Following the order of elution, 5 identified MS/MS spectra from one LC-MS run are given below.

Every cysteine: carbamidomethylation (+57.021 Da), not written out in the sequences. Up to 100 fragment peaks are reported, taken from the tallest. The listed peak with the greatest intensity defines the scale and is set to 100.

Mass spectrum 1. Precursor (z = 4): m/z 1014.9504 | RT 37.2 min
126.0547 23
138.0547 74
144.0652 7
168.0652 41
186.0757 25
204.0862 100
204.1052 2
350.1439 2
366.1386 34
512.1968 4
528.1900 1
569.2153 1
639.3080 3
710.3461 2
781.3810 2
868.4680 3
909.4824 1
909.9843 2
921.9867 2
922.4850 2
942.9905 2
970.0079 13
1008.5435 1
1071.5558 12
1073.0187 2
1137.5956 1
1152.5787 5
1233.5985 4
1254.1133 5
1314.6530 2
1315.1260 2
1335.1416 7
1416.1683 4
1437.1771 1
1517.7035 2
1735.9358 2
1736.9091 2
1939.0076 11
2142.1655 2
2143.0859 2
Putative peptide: KANATIEVKAAPDITGH, glycosylated (about 2321 Da of glycan, composition uncertain) - good, 90%
Annotated peaks: y6 at 639.3080 | y7 at 710.3461 | y8 at 781.3810 | y9 at 909.4824 | y10 at 1008.5435 | y11 at 1137.5956 | oxonium HexNAc fragment at 138.0547 | oxonium HexNAc fragment at 144.0652 | oxonium HexNAc-2H2O at 168.0652 | oxonium HexNAc-H2O at 186.0757 | oxonium HexNAc at 204.0862 | oxonium HexHexNAc at 366.1386 | oxonium HexHexNAcFuc at 512.1968 | oxonium Hex2HexNAc at 528.1900 | Y0^2+ at 868.4680 | Y1^2+ at 970.0079 | Y2^2+ at 1071.5558 | Y3^2+ at 1152.5787 | Y4^2+ at 1233.5985 | Y0 at 1735.9358 | Y1 at 1939.0076

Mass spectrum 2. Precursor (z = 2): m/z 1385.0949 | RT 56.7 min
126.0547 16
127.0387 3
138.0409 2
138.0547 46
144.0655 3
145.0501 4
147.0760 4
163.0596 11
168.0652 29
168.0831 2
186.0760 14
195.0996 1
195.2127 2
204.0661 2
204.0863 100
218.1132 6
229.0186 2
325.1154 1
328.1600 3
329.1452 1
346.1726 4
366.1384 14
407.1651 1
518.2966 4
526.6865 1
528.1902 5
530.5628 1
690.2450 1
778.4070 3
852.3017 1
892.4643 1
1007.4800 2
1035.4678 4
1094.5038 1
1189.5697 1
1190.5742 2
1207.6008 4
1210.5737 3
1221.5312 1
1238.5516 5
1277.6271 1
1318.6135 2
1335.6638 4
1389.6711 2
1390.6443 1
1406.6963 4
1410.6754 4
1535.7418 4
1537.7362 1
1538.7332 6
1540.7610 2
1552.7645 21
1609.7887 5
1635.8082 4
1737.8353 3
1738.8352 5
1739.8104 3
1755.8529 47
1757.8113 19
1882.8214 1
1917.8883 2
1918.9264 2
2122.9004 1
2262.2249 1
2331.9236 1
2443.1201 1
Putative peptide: KFLEPYN(+1216.42)DSIQAQ - good, 90%
Protein match: Sodium/potassium-transporting ATPase subunit beta-2 (ATP1B2, P14415)
Protein positions: 112-124
Protein's organism: Homo sapiens
Annotated peaks: y1 at 147.0760 | y2 at 218.1132 | y3 at 346.1726 | y9 at 1035.4678 | b4 at 518.2966 | b6 at 778.4070 | b7 at 892.4643 | b8 at 1007.4800 | b9 at 1094.5038 | b10 at 1207.6008 | b11 at 1335.6638 | b12 at 1406.6963 | y3-H2O at 328.1600 | y3-NH3 at 329.1452 | b10-H2O at 1189.5697 | b10-NH3 at 1190.5742 | b11-NH3 at 1318.6135 | b12-NH3 at 1389.6711 | oxonium HexNAc fragment at 138.0547 | oxonium HexNAc fragment at 144.0655 | oxonium HexNAc-2H2O at 168.0652 | oxonium HexNAc-H2O at 186.0760 | oxonium HexNAc at 204.0863 | oxonium HexHexNAc at 366.1384 | oxonium Hex2HexNAc at 528.1902 | Y0 at 1552.7645 | Y1 at 1755.8529

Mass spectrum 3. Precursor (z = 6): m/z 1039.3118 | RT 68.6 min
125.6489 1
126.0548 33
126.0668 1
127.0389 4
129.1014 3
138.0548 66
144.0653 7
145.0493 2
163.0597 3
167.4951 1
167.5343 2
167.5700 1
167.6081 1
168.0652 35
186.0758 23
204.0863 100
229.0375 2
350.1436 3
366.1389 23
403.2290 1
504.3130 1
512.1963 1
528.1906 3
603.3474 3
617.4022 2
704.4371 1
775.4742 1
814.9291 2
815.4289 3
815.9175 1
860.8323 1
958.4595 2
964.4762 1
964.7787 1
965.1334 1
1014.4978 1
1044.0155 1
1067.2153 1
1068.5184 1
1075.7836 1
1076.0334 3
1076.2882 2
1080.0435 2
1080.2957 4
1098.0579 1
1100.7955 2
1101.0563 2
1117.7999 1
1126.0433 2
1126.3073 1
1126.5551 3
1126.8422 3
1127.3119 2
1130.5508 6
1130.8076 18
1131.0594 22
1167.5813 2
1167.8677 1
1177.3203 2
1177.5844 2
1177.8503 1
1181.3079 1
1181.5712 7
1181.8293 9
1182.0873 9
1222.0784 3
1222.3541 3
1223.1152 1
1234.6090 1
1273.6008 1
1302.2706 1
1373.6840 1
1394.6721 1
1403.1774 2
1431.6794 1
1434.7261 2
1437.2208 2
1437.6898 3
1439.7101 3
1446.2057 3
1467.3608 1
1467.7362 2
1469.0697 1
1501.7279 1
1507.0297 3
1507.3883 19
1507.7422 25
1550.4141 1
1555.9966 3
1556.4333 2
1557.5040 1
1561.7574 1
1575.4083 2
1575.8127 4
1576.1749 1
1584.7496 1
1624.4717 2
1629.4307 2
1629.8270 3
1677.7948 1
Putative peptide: KVLYLSAFTSKDEGTYTCALHHSGHSPPISSQNVTVLRD, glycosylated (about 1915 Da of glycan, composition uncertain) - good, 90%
Annotated peaks: y3 at 403.2290 | y5 at 603.3474 | b4 at 504.3130 | b5 at 617.4022 | b6 at 704.4371 | b7 at 775.4742 | b19^2+ at 1068.5184 | b26^2+ at 1446.2057 | b26^3+ at 964.4762 | b32^3+ at 1167.5813 | b26-NH3^2+ at 1437.6898 | b31-H2O^2+ at 1677.7948 | oxonium HexNAc fragment at 138.0548 | oxonium HexNAc fragment at 144.0653 | oxonium HexNAc-2H2O at 168.0652 | oxonium HexNAc-H2O at 186.0758 | oxonium HexNAc at 204.0863 | oxonium HexHexNAc at 366.1389 | oxonium HexHexNAcFuc at 512.1963 | oxonium Hex2HexNAc at 528.1906 | Y1^4+ at 1130.5508 | Y2^4+ at 1181.3079 | Y1^4+ isotope at 1130.8076 | Y1^4+ 2nd isotope at 1131.0594

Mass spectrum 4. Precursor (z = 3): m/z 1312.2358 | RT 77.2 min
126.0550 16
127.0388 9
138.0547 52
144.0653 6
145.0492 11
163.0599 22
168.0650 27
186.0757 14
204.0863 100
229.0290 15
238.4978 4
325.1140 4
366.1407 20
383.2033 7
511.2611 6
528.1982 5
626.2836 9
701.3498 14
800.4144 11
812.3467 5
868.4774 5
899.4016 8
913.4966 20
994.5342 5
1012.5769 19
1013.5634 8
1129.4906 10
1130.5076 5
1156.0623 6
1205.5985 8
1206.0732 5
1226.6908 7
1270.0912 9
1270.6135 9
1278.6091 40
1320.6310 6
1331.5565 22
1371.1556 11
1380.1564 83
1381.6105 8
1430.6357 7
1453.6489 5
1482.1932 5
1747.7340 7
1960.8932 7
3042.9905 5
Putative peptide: KTENLDVIVN(+1378.48)VSDTESWDQHVQ - good, 90%
Protein match: Sodium/potassium-transporting ATPase subunit beta-2 (ATP1B2, P14415)
Protein positions: 87-108
Protein's organism: Homo sapiens
Annotated peaks: y3 at 383.2033 | y4 at 511.2611 | y5 at 626.2836 | y7 at 899.4016 | y9 at 1129.4906 | y11 at 1331.5565 | y12 at 1430.6357 | b6 at 701.3498 | b7 at 800.4144 | b8 at 913.4966 | b9 at 1012.5769 | b20^2+ at 1156.0623 | b21^2+ at 1205.5985 | y21-NH3^2+ at 1206.0732 | oxonium HexNAc fragment at 138.0547 | oxonium HexNAc fragment at 144.0653 | oxonium HexNAc-2H2O at 168.0650 | oxonium HexNAc-H2O at 186.0757 | oxonium HexNAc at 204.0863 | oxonium HexHexNAc at 366.1407 | oxonium Hex2HexNAc at 528.1982 | Y0^2+ at 1278.6091 | Y1^2+ at 1380.1564

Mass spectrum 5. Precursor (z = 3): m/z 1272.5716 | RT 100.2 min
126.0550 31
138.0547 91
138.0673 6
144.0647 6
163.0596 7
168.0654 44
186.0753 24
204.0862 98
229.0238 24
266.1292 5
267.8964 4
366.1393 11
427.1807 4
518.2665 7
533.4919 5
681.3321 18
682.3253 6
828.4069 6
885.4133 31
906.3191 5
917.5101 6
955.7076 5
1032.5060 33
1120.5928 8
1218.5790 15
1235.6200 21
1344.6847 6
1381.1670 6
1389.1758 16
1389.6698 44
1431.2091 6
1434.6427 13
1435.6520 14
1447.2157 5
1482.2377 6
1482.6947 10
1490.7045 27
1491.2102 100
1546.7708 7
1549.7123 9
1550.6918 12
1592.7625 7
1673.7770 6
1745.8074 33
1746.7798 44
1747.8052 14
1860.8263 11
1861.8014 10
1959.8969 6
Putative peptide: KFLNDSIVDPVDSEWFGFYRSGQA plus an N-glycan near 1038 Da; its composition is open - good, 90%
Annotated peaks: y5 at 518.2665 | y6 at 681.3321 | y7 at 828.4069 | y8 at 885.4133 | y9 at 1032.5060 | y10 at 1218.5790 | y12 at 1434.6427 | y16 at 1860.8263 | y17 at 1959.8969 | b8 at 917.5101 | b15 at 1745.8074 | oxonium HexNAc fragment at 138.0547 | oxonium HexNAc fragment at 144.0647 | oxonium HexNAc-2H2O at 168.0654 | oxonium HexNAc-H2O at 186.0753 | oxonium HexNAc at 204.0862 | oxonium HexHexNAc at 366.1393 | Y0^2+ at 1389.1758 | Y1^2+ at 1490.7045 | internal DPVD at 427.1807 | Y0^2+ isotope at 1389.6698 | y12 isotope at 1435.6520

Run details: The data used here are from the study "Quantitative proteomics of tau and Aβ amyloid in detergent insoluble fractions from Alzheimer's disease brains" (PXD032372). The sample material stems from Homo sapiens. The digestion used Lys-N. Mass spectrometer Orbitrap Eclipse, fragmentation HCD.